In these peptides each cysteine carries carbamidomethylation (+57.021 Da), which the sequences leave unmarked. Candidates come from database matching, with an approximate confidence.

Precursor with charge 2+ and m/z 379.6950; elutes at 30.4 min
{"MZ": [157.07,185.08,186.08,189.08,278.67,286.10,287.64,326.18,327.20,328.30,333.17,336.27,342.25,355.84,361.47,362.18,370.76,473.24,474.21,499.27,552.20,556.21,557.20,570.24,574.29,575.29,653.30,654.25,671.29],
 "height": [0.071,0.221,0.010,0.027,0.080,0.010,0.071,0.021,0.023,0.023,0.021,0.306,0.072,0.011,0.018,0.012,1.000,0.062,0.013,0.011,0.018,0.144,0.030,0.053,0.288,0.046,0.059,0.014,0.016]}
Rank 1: SPTFHLG
Match probability: 99%
Alternative assignments: none found
PTMs: none; Precursor error: -0.6 ppm; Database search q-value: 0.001; Cleavage: one end was not made by the enzyme; Residues the ladder does not order: none
Peak labels:
prec-H2O++: 370.76
y6++: 336.27
y5: 574.29
b2: 185.08
y5-H2O: 556.21
y5-H2O++: 278.67
b6++: 342.25
y5++: 287.64
a2: 157.07
y4: 473.24
y6-H2O: 653.30
b5: 570.24
y5 iso1: 575.29
y5-H2O iso1: 557.20
y2: 189.08
y6-H2O++: 327.20
y3: 326.18
b5-H2O: 552.20
y6-H2O iso1: 654.25
y4 iso1: 474.21
b3: 286.10

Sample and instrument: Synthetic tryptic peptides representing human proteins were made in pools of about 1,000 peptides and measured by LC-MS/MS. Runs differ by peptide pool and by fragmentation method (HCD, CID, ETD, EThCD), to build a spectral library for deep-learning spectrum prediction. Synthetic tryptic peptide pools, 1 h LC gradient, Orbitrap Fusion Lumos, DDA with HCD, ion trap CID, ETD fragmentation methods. Sample details: run type: standard; material: synthetic tryptic peptide pool. MS2 fragmentation method: CID. The fragment scans are low resolution (about ±0.5 m/z). The peptides are synthetic standards.